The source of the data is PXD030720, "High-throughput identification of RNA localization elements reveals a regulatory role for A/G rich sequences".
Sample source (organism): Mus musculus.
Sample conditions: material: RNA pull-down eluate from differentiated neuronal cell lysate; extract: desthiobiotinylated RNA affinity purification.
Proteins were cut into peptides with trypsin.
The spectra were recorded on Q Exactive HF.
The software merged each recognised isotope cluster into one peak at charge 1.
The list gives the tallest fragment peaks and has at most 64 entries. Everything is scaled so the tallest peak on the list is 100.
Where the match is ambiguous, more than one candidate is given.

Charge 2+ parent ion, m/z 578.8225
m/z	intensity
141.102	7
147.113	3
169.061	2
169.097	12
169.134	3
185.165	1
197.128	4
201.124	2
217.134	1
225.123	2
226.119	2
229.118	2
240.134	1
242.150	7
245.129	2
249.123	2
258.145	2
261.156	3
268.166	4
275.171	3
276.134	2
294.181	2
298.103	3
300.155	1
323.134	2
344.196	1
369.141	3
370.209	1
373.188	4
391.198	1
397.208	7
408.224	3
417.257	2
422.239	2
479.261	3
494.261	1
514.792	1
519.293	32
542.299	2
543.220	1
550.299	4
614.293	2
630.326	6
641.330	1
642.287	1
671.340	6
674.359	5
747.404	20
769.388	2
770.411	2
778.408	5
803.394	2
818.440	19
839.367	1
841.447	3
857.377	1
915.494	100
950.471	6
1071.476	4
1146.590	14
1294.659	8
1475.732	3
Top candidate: GALPAVEPFQK
Posterior probability: 99%
Chemical formula: C54H85N13O15 | Calculated mass: 1155.6288 Da | Share of listed intensity explained: 69% | Protein: DNA-directed RNA polymerases I and III subunit RPAC2 (Polr1d, P97304) | Precursor neutral mass: 1155.630 Da | Residues the ladder does not order: G1-A2, V6-E7
Fragment ions:
141.102	7	internal PA-28
147.113	3	y1
169.061	2	?
169.097	12	internal PA
169.134	3	?
185.165	1	?
197.128	4	?
201.124	2	internal VE-28
217.134	1	internal PF-28
225.123	2	?
226.119	2	?
229.118	2	internal VE
240.134	1	?
242.150	7	b3
245.129	2	internal PF
249.123	2	?
258.145	2	y2-17
261.156	3	?
268.166	4	internal PAV
275.171	3	y2
276.134	2	internal FQ
294.181	2	?
298.103	3	?
300.155	1	internal AVE
323.134	2	?
344.196	1	?
369.141	3	?
370.209	1	?
373.188	4	internal PFQ
391.198	1	?
397.208	7	internal PAVE
408.224	3	?
417.257	2	?
422.239	2	y3
479.261	3	?
494.261	1	internal PAVEP
514.792	1	y9^2+
519.293	32	y4
542.299	2	?
543.220	1	?
550.299	4	?
614.293	2	?
630.326	6	y5-18
641.330	1	internal PAVEPF
642.287	1	?
671.340	6	?
674.359	5	?
747.404	20	y6
769.388	2	?
770.411	2	?
778.408	5	?
803.394	2	?
818.440	19	y7
839.367	1	?
841.447	3	?
857.377	1	?
915.494	100	y8
950.471	6	?
1071.476	4	?
1146.590	14	?
1294.659	8	?
1475.732	3	?